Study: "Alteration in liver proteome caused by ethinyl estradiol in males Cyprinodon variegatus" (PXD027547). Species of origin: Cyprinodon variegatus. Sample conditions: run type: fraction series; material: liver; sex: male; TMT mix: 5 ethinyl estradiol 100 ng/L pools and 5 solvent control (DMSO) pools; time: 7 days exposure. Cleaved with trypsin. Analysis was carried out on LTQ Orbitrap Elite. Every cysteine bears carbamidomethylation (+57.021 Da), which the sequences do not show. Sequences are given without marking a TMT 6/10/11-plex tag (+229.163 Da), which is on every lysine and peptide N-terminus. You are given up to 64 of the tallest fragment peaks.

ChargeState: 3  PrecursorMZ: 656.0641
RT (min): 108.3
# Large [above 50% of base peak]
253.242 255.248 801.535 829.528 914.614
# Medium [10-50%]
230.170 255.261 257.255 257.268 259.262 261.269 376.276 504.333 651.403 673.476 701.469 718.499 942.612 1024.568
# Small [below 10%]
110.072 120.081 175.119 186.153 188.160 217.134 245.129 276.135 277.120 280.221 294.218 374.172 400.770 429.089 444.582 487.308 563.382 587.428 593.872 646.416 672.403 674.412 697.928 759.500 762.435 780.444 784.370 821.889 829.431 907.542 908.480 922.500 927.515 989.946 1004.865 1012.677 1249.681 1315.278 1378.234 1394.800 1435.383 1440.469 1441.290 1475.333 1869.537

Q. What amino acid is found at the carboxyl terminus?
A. K = lysine.

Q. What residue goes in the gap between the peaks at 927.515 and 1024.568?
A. The gap equals 97.053 and corresponds to proline (P), which has a residue mass of 97.053.

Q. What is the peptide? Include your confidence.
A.
1. KNQIPFEFQK [99%]

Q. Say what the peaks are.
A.
F immonium 120.081
int(PF-28) 217.134
intact tag 230.170
int(PF) 245.129
int(FQ) 276.135
int(FE) 277.120
b1^2 294.218
int(PFE) 374.172
y1 376.276
y2-17 487.308
y2 504.333
b1 587.428
b6^2 593.872
y3 651.403
a2 673.476
b2 701.469
y4-18 762.435
y4 780.444
a3 801.535
b3 829.528
a4 914.614
y5 927.515
b4 942.612
y6 1024.568